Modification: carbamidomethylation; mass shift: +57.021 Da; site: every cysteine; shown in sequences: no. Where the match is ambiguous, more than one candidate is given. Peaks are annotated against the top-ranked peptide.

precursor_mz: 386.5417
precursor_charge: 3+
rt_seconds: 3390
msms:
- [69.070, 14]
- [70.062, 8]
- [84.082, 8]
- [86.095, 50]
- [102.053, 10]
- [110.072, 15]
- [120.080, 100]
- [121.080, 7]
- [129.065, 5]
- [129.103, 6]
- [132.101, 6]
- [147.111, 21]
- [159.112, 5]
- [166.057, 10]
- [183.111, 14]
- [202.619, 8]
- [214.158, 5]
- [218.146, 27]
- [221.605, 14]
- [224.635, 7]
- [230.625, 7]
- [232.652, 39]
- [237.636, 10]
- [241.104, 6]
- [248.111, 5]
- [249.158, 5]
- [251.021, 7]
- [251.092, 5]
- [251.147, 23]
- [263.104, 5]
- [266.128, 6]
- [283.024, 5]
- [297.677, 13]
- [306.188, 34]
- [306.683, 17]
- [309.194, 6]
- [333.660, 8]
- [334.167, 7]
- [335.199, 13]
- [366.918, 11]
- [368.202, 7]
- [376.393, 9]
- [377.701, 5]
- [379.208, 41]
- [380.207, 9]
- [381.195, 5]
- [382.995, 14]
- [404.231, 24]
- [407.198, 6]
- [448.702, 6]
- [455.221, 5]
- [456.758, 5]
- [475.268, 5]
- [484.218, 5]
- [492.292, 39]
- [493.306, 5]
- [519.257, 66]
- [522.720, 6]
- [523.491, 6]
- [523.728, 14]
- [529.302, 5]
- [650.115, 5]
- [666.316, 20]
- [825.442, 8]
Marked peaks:
ion	m/z
y1 +K	147.111
y2 +A	218.146
y3 +W	404.231
y3(2+)	202.619
y4 +D	519.257
y5 +F	666.316
y5(2+)	333.660
b2 +IH	251.147
b3 +Q	379.208
b4 +L	492.292
b6(2+) +FD	377.701
y1-H2O	129.103
y6-H2O(2+)	381.195
b4-NH3	475.268
internal FD	263.104
imm(K-NH3)	84.082
imm(L/I)	86.095
imm(H)	110.072
imm(F)	120.080
ID: IHQLFDWAK [low]; IHQIFDWAK [low]
Mass alone cannot separate the I and L versions.

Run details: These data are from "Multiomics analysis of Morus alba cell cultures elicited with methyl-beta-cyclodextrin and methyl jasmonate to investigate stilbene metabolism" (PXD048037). Species: Morus alba. Experimental condition: material: suspension culture cells; extract: total protein, phenol extraction, tryptic digest; treatment: control (unelicited); time: 72 h. Digestion enzyme: trypsin. Instrument used: 6550 iFunnel Q-TOF LC/MS. Fragmentation used: CID.